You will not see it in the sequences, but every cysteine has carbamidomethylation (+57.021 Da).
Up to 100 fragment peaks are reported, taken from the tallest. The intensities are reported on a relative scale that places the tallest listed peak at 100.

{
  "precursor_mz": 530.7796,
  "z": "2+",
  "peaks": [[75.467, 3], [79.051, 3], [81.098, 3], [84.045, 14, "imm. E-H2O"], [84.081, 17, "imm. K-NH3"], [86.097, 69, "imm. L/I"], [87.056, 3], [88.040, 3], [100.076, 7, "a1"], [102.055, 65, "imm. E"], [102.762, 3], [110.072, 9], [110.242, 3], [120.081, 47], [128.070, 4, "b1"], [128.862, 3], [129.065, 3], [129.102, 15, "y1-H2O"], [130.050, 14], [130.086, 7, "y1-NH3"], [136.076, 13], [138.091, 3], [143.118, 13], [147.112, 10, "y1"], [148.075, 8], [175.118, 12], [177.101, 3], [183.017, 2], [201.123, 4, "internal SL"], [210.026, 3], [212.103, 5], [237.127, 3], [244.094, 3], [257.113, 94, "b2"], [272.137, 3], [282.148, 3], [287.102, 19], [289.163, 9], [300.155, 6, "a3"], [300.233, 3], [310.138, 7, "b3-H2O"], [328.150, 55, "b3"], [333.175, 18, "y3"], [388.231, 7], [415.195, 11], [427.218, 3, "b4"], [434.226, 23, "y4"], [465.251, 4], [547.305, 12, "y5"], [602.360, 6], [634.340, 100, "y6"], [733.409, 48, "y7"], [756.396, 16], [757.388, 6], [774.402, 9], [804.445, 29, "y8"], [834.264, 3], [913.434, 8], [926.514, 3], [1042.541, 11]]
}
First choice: [+27.9949]-VEAVSLTGEK (confidence 0.85)
Modifications: formylation on the N-terminus; Calculated monoisotopic mass: 1059.5448 Da; Mass error: -0.1 ppm; Matched intensity: 68%; Cleavages seen: 8 of 9; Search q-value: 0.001; From protein: DUF4861 domain-containing protein (Fjoh_3122, A5FF84); Location: 178-187; Taxon: Flavobacterium johnsoniae; Order not shown by the fragments: G8-E9

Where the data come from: The sample material stems from Flavobacterium johnsoniae. Cells cross-linked with DSSO, lysed in DDM, anti-GFP agarose pull-down, short SDS-PAGE stacking, in-gel trypsin digest; nanoLC C18 50 cm, Q Exactive Plus, data-dependent top-10 HCD, label-free quantification. The sample: strain: CJ1827 (streptomycin-resistant derivative of ATCC 17061); material: cell lysate; medium: Casitone Yeast Extract (CYE); extract: anti-GFP co-immunoprecipitation after DSSO cross-linking. Digestion enzyme: trypsin. For these measurements the instrument was Q Exactive Plus. Peaks come from MaxQuant's processed lists, in which most multiply charged fragments are given as 1+.